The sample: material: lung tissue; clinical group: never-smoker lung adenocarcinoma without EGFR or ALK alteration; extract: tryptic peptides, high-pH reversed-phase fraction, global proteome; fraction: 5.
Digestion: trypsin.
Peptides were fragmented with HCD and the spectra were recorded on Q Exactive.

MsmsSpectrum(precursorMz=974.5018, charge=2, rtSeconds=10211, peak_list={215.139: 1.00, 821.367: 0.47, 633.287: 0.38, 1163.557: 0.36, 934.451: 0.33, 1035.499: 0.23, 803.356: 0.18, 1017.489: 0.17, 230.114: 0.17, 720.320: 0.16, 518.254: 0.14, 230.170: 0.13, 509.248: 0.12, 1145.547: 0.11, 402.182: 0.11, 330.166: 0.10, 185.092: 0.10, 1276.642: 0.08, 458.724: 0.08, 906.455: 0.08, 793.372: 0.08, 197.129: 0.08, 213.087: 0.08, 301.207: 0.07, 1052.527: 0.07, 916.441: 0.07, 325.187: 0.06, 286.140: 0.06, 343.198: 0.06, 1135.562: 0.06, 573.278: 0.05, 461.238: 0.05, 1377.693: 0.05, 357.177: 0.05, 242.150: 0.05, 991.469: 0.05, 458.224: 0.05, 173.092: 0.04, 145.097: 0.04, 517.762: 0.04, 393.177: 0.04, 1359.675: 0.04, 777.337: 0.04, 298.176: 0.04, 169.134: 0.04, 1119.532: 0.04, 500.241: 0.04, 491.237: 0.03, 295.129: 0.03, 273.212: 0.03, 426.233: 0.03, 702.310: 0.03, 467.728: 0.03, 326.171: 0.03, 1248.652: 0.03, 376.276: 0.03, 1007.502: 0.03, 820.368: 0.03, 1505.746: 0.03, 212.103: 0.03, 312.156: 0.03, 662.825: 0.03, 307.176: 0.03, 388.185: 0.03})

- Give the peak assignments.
  y2 +PV	215.14
y3 +D	330.17
b1 +(+229.16)-A	301.21
b2 +C(+57.02)	461.24
b4 +GD	633.29
b5 +S	720.32
b6 +T	821.37
b7 +L	934.45
b8 +T	1035.50
b9 +Q	1163.56
b10 +I	1276.64
b11 +T	1377.69
b13 +AG	1505.75
y2-18	197.13
y3-18	312.16
b5-18	702.31
b6-18	803.36
b7-18	916.44
b8-18	1017.49
b9-18	1145.55
b11-18	1359.68
a1	273.21
a6	793.37
a7	906.46
a8	1007.50
a9	1135.56
a10	1248.65
internal-TA-28	145.10
internal-TA	173.09
internal-DP-28	185.09
internal-TQ-18	212.10
internal-DP	213.09
internal-TQ	230.11
internal-QI	242.15
internal-GLD	286.14
internal-LTQ-18	325.19
internal-LDP	326.17
internal-LTQ	343.20
internal-AGLD	357.18
cleaved tag	230.17

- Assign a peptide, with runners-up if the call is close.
  (+229.16)-AC(+57.02)GDSTLTQITAGLDPV
ID confidence: almost certain

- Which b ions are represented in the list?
  b1, b2, b4, b5, b6, b7, b8, b9, b10, b11 and b13.

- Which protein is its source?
  Guanine nucleotide-binding protein G(I)/G(S)/G(T) subunit beta-2 (GNB2, P62879), residues 24 to 40.

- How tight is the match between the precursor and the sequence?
  The error is +3.5 ppm, given a calculated m/z of 974.4984.

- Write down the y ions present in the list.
  y2 and y3.